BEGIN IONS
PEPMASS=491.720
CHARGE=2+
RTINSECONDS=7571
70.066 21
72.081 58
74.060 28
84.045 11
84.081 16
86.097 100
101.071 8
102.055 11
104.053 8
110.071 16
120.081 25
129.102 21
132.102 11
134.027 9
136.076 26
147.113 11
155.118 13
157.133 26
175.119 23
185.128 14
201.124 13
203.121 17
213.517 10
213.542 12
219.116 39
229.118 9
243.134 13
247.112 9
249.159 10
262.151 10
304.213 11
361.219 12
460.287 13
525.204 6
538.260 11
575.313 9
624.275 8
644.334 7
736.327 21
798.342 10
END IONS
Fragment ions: 175.119 (y1) | 262.151 (y2) | 361.219 (y3) | 460.287 (y4) | 575.313 (y5) | 736.327 (y6) | 247.112 (b2) | 219.116 (a2) | 72.081 (V immonium) | 104.053 (M immonium)
Rank 1: M(ox)VC(cm)DVVSR 99%
Monoisotopic mass: 981.4260 Da
Precursor neutral mass: 981.425 Da

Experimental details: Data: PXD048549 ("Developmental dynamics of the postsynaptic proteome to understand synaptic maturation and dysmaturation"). Species in the dataset: Callithrix jacchus and Mus musculus. Conditions of this sample: health: normal; time: adult; extract: postsynaptic density fraction. Digest: trypsin. Data were collected with HCD fragmentation on Q Exactive HF-X.